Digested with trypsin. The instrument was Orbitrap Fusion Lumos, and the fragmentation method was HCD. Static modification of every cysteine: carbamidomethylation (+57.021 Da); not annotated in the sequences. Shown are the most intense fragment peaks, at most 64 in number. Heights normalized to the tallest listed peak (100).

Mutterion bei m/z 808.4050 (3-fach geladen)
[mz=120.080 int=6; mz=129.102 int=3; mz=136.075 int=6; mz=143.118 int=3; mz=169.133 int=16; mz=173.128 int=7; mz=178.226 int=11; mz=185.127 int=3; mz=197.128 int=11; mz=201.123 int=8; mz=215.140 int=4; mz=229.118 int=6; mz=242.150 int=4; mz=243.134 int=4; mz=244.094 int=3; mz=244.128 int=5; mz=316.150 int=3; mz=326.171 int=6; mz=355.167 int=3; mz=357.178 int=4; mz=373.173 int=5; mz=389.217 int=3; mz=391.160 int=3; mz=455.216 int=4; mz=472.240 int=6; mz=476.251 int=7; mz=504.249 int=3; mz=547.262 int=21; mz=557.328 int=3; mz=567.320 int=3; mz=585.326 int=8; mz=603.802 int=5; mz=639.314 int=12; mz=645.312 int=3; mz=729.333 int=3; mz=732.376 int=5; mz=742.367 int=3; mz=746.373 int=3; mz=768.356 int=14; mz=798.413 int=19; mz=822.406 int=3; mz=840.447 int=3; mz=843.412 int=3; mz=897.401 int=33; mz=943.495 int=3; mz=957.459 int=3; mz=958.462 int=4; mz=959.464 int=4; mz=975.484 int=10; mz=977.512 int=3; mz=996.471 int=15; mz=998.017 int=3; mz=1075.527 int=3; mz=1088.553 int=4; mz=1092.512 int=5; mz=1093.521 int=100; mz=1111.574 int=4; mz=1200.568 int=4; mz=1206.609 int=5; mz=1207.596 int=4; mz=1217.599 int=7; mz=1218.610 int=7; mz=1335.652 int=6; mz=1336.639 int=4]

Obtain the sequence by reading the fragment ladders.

Taking the precursor at m/z 808.4050 with its charge of 3+, we get a neutral mass of 2422.193 Da.

In the y series, reading runs from the C-terminus and begins at water plus a proton (19.018):
y1 185.127: +166.109 = R(+10.01)
y2 242.150: +57.023 = G
y3 389.217: +147.067 = F
y4 476.251: +87.034 = S
y5 639.314: +163.063 = Y
y6 768.356: +129.042 = E
y7 897.401: +129.045 = E
y8 996.471: +99.070 = V
y9 1093.521: +97.050 = P
y10 1206.609: +113.088 = L/I
y11 1335.652: +129.043 = E
From the last y ion to the intact peptide (MH+): 1087.55 = a gap, not read here

b series from the N-terminal end, starting value H+ (1.007):
b? 244.128: +243.121 = a gap that may be D + K, or G + W, or R + S (this step gives no order)
b? 373.173: +129.045 = E
b? 472.240: +99.067 = V
b? 585.326: +113.086 = L/I
b? 975.484: +390.158 = a gap, not read here
b? 1088.553: +113.069 = L/I
b? 1217.599: +129.046 = E

These steps get as far as {243.121}EVL{390.158}LELPVEEYSFGR(+10), leaving the gaps open. Read L as L or I.

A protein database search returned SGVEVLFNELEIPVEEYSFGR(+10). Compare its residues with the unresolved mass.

243.121 Da is SGV, whose residues add up to 243.122.
390.158 Da is FNE, whose residues add up to 390.154.
Calculated mass 2422.193 Da; observed 2422.193 Da.

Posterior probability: 99%
Ions assigned: 120.080 = imm(F), 136.075 = imm(Y), 169.133 = internal PV-28, 185.127 = y1, 197.128 = internal PV, 201.123 = internal VE-28, 215.140 = internal EL-28, 229.118 = internal VE, 242.150 = y2, 243.134 = internal EL, 244.094 = internal NE, 244.128 = b3, 326.171 = internal PVE, 355.167 = b4-18, 357.178 = internal NEL, 373.173 = b4, 389.217 = y3, 391.160 = internal FNE, 455.216 = internal PVEE, 472.240 = b5, 476.251 = y4, 504.249 = internal LFNE, 547.262 = y9^2, 557.328 = a6, 567.320 = b6-18, 585.326 = b6, 603.802 = y10^2, 639.314 = y5, 768.356 = y6, 897.401 = y7, 957.459 = b9-18, 958.462 = b9-17, 959.464 = b9-17 iso1, 975.484 = b9, 996.471 = y8, 1075.527 = y9-18, 1088.553 = b10, 1093.521 = y9, 1200.568 = b11-17, 1206.609 = y10, 1217.599 = b11, 1218.610 = b11 iso1, 1335.652 = y11